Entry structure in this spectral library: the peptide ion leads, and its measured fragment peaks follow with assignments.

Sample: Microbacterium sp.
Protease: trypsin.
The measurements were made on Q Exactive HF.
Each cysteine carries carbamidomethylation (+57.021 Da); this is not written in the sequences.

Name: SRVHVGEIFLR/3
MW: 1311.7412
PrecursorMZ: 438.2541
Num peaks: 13
110.072 100 imm. H
120.081 91 imm. F
136.076 102
143.118 158
175.119 358 y1
226.639 152
302.599 112
435.275 108 y3
452.272 142 a4
480.269 999 b4
548.355 191 y4
677.395 97 y5
734.424 671 y6
Match probability: 0.99

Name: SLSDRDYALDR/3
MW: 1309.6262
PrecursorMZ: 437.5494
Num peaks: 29
112.088 29 imm. R-NH3
120.081 125
128.107 45
143.118 648
171.113 533
171.149 32
173.128 999 a2
175.119 330 y1
201.123 158 b2
213.157 32
213.656 35
219.149 143
247.143 46
255.145 107
270.181 52
272.172 39
386.213 43
403.227 32 y3
454.733 52 y7^2
457.252 376
474.266 89 y4
512.245 36 y8^2
555.763 251 y9^2
604.320 565
637.332 34 y5
703.386 460
708.292 40
752.346 38
936.409 127
Match probability: 0.99

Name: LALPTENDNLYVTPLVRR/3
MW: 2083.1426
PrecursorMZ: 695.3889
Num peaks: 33
157.134 543 a2
171.113 215 internal-PT-CO
175.118 247 y1
183.149 43 internal-LP-CO
185.128 999 b2
199.108 120 internal-PT
199.144 37
211.143 50 internal-LP
212.720 62
253.190 54
298.211 52 b3
310.140 57
420.775 37 y7^2
557.216 42
596.653 44
615.871 74 y10^2
616.374 120
623.404 43 y5-NH3
640.427 60 y5
724.441 50 y6-NH3
730.406 60 y12^2
730.909 62 y12^2 13C
741.479 52 y6
784.344 47
794.932 45 y13^2
795.424 74
823.511 62 y7-NH3
845.449 191 y14^2
845.958 225 y14^2 13C
885.475 72 y15-NH3^2
893.980 420 y15^2
894.479 710 y15^2 13C
986.572 65 y8-NH3
Match probability: 0.99